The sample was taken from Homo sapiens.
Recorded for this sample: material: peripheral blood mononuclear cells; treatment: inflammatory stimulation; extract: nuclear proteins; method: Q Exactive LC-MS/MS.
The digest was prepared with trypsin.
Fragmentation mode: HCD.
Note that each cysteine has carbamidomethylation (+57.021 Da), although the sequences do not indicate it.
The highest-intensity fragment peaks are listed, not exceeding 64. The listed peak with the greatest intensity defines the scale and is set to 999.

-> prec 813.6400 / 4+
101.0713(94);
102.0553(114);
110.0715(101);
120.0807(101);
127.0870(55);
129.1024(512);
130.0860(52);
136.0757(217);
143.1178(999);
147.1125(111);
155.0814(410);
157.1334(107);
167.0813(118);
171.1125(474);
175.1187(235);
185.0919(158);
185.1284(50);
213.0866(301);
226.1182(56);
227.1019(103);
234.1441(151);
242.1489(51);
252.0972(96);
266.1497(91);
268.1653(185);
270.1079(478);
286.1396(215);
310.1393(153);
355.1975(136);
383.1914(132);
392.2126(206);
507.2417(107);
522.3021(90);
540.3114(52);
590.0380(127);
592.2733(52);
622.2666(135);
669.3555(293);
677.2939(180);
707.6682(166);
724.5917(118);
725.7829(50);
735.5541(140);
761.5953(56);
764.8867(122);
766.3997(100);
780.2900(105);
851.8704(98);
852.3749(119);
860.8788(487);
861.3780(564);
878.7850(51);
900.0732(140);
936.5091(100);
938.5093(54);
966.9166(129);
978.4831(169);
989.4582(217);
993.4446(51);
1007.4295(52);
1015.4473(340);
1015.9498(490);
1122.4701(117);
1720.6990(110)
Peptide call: AVDPGLPSVKQEPPDPEEDKEENKDDSASK isolated at M+1
How sure: highly likely
Monoisotopic mass: 3249.5161 Da; Backbone bonds with an ion: 13 of 29; Protein's organism: Homo sapiens
Peak labels:
101.0713 → Imm-Q
102.0553 → Imm-E
129.1024 → y1-H2O
130.0860 → y1-NH3
143.1178 → a2
147.1125 → y1
171.1125 → b2
234.1441 → y2
268.1653 → internal-PGL
270.1079 → internal-DPG
286.1396 → b3
310.1393 → internal-PPD
355.1975 → a4
383.1914 → b4
392.2126 → y4
507.2417 → y5
540.3114 → internal-PSVKQ
622.2666 → y6
669.3555 → internal-PSVKQE
677.2939 → y18^3+
851.8704 → y15-H2O^2+
852.3749 → y15-H2O^2+ isotope
860.8788 → y15^2+
861.3780 → y15^2+ isotope
900.0732 → y24^3+
966.9166 → y17^2+
993.4446 → y9
1015.4473 → y18^2+
1015.9498 → y18^2+ isotope